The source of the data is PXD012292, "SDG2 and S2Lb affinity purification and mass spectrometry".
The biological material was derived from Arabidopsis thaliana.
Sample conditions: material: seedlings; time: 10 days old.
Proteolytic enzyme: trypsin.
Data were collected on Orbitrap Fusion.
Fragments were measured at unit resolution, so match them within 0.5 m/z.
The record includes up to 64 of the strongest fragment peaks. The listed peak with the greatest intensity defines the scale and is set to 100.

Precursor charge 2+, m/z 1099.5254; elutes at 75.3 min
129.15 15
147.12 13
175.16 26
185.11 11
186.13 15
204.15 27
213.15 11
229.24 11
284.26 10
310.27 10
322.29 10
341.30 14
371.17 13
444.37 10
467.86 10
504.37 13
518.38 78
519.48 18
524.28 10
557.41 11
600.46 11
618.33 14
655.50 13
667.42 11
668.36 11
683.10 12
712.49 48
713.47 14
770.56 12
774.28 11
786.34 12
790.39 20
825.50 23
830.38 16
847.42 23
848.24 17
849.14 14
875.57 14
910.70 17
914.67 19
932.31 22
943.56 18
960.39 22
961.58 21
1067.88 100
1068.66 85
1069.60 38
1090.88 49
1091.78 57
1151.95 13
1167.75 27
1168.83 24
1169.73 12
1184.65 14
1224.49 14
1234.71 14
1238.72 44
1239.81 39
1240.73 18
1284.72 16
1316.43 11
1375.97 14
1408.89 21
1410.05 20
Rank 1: (+42.01)-AGSMDNGDGIAVGWLGHPVFR
Match confidence: 0.65
Precursor neutral mass: 2197.036 Da
Annotated peaks:
- 175.16: y1
- 322.29: y2
- 518.38: y4
- 655.50: y5
- 712.49: y6
- 825.50: y7
- 1068.66: y9
- 1167.75: y10
- 1238.72: y11
- 1408.89: y13
- 504.37: b5
- 618.33: b6
- 790.39: b8
- 847.42: b9
- 960.39: b10
- 371.17: b4-H2O
- 830.38: b9-NH3
- 1090.88: precursor-H2O++
- 519.48: y4 13C
- 713.47: y6 13C
- 1069.60: y9 13C
- 1168.83: y10 13C
- 1239.81: y11 13C
- 1410.05: y13 13C